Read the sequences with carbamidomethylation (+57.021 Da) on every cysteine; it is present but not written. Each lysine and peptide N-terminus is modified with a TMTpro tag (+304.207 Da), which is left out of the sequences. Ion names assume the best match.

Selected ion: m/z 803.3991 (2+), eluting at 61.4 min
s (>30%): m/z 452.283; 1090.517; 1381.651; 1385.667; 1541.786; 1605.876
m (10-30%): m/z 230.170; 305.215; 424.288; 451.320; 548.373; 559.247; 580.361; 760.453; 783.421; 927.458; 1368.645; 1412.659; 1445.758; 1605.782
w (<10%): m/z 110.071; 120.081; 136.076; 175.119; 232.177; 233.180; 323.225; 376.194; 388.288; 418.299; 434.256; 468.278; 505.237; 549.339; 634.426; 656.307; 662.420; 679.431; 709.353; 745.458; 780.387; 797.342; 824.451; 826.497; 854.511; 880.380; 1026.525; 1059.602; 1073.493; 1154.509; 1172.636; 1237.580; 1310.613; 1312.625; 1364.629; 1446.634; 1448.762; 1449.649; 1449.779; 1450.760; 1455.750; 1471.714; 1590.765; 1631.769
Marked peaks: 175.12 = y1 +R; 376.19 = y3 +NS; 505.24 = y4 +E; 797.34 = y6 +YE; 1154.51 = y9 +PLM(ox); 452.28 = b1 +F; 549.34 = b2 +P; 662.42 = b3 +L; 880.38 = y7-CH4SO; 1090.52 = y9-CH4SO; 745.46 = b4-CH4SO; 424.29 = a1; 634.43 = a3; 1605.78 = precursor; 120.08 = immonium F; 136.08 = immonium Y; 305.22 = whole tag
Assignment: FPLM(ox)YEENSR
Certainty: strong
PTMs: oxidation on M4; Molecular formula: C65[13C]7H109N15[15N]2O22S; Theoretical neutral mass: 1604.7829 Da; Error: +0.4 ppm; Matched intensity: 26%; Backbone bonds with an ion: 7 of 9; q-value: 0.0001; Measured neutral mass: 1604.784 Da

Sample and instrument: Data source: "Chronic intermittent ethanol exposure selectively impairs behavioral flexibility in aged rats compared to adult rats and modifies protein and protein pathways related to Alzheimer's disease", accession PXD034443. The sample was obtained from Rattus norvegicus. Recorded for this sample: material: hippocampus; time: aged (70 weeks old at start); tmt mix: ethanol gavage and water gavage rats; fraction: 3. The sample was digested using trypsin. Tandem mass spectra were obtained on Q Exactive HF.